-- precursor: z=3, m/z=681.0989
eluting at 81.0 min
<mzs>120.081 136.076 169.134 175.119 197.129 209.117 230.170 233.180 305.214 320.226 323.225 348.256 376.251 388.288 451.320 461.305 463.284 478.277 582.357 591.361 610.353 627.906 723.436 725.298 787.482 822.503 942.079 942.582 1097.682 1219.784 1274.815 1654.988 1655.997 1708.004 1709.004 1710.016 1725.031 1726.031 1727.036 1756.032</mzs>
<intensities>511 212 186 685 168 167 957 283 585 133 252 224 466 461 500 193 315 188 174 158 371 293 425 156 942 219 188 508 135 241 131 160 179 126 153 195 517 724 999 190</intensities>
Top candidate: (tmtpro)-ASFLVK(tmtpro)PVLGFVR (0.99)
PTMs: a TMTpro tag on the N-terminus and a TMTpro tag on K6; Molecular formula: C86[13C]14H163N19[15N]4O21; Calculated mass: 2040.2745 Da; Explained intensity: 42%; Backbone bonds with an ion: 9 of 12; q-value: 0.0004; Observed mass: 2040.275 Da; Residues whose order the peaks leave open: P7-V8, G10-V12
Fragment ions: 787.482 y7; 175.119 y1; 305.214 cleaved tag; 120.081 Imm-F; 376.251 b1; 723.436 b4; 610.353 b3; 463.284 b2; 627.906 b6++; 1219.784 y8; 348.256 a1; 822.503 b5; 478.277 y4; 582.357 a3; 591.361 y5

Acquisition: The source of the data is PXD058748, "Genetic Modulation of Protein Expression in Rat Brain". Origin (species): Rattus norvegicus. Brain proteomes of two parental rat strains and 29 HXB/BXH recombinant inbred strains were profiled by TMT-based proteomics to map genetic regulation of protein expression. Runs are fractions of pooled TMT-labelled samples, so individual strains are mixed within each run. The sample: material: whole brain. For digestion, trypsin was used. Acquired on Orbitrap Fusion with HCD.